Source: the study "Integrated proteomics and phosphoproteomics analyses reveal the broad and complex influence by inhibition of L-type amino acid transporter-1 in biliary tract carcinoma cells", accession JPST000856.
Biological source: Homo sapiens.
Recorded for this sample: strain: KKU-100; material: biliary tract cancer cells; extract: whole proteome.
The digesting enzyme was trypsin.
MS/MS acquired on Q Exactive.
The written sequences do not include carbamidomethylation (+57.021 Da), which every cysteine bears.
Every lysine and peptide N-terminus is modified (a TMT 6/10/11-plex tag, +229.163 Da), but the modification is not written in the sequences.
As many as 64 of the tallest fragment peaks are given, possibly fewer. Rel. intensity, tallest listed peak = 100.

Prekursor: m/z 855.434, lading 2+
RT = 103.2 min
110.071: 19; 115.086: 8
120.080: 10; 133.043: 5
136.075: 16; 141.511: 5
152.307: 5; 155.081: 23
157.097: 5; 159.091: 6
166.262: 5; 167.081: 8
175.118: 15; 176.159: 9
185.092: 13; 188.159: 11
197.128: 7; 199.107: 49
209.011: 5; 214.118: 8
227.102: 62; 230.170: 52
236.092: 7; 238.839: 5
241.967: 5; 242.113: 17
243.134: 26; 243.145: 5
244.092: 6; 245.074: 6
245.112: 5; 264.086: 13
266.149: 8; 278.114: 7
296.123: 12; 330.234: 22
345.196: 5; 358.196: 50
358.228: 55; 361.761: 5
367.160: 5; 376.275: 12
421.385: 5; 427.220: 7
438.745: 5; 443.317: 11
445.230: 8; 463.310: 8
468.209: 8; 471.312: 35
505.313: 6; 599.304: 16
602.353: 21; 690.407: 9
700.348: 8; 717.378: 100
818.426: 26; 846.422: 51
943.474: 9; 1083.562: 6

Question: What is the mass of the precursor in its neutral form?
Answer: 1708.853 Da, from (m/z − 1.00728) × 2.

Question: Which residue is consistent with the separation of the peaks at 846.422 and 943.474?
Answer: The peaks are 97.052 apart, matching proline (P) with residue mass 97.053.

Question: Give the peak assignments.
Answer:
mz,ion
155.08,PG internal
157.10,SP-CO internal
167.08,SP-H2O internal
185.09,SP internal
199.11,EP-CO internal
227.10,EP internal
230.17,whole tag
242.11,PGS internal
243.13,y2-H2O
245.07,DE internal
266.15,PPA internal
330.23,a1
358.20,y3
358.23,b1
427.22,y4-H2O
443.32,a2
445.23,y4
468.21,PGSPE internal
471.31,b2
599.30,y6
602.35,b3
700.35,b4-NH3
717.38,b4
818.43,a5
846.42,b5
943.47,b6

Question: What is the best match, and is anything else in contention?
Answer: QLMDEPPAPGSPEL, 0.99

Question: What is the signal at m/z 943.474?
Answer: The peak at m/z 943.474 comes from b6, that is, the first 6 residues (QLMDEP), charge 1+.

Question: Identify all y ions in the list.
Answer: y3, y4 and y6.